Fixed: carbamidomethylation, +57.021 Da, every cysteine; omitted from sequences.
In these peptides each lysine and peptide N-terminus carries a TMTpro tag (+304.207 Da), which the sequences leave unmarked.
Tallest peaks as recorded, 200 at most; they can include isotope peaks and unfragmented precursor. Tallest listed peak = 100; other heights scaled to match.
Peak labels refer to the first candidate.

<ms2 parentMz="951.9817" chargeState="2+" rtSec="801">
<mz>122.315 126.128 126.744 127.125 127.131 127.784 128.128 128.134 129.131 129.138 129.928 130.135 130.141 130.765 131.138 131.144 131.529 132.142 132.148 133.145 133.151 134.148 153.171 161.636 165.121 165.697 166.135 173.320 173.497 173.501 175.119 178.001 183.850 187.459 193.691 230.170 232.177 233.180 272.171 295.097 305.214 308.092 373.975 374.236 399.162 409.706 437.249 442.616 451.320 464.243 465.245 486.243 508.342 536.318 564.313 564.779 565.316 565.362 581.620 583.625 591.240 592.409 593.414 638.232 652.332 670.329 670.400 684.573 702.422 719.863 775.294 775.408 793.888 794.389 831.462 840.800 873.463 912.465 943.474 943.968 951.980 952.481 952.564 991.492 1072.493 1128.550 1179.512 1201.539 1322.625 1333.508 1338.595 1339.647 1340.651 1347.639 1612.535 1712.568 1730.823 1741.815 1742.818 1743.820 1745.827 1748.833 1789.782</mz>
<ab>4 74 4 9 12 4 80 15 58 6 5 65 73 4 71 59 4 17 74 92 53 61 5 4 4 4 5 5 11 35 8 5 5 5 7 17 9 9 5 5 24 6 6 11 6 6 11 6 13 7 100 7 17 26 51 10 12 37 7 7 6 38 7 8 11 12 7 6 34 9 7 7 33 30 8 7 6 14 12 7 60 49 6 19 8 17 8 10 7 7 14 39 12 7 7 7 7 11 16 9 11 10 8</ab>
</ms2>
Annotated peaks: tag reporter 126.128; tag reporter 127.125; tag reporter 127.131; tag reporter 128.128; tag reporter 128.134; tag reporter 129.131; tag reporter 129.138; tag reporter 130.135; tag reporter 130.141; tag reporter 131.138; tag reporter 131.144; tag reporter 132.142; tag reporter 132.148; tag reporter 133.145; tag reporter 133.151; tag reporter 134.148; intact tag 305.214; a(1) 437.249; y(1) 451.320; b(1) 465.245; y(2) 508.342; a(2) 536.318; b(2) 564.313; y(7)^2 564.779; b(2)+i 565.316; y(3) 565.362; int PNHCE 638.232; y(9)^2 670.329; y(4) 702.422; y(10)^2 719.863; int PNHCEH 775.294; b(4) 775.408; y(5) 831.462; b(5) 912.465; precursor-NH3^2 943.474; precursor-NH3^2+i 943.968; precursor^2 951.980; precursor^2+i 952.481; y(6) 991.492; b(6) 1072.493; y(7) 1128.550; b(7) 1201.539; y(9)-NH3 1322.625; b(8) 1338.595; y(9) 1339.647; y(9)+i 1340.651
Proposed sequence: CVPNHCEHGGK
Probability: 99%
Also possible: none
Modifications: only the fixed ones
Precursor mass error: +0.1 ppm
Backbone bonds with an ion: 9 of 10
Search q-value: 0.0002
Taxon: Rattus norvegicus
Measured neutral mass: 1901.949 Da
Residues whose order the peaks leave open: P3-N4

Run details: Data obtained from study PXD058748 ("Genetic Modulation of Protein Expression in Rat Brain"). The origin of the sample is Rattus norvegicus. Sample details: material: whole brain. The digesting enzyme was trypsin. Spectra were acquired by HCD fragmentation; the instrument was Orbitrap Fusion.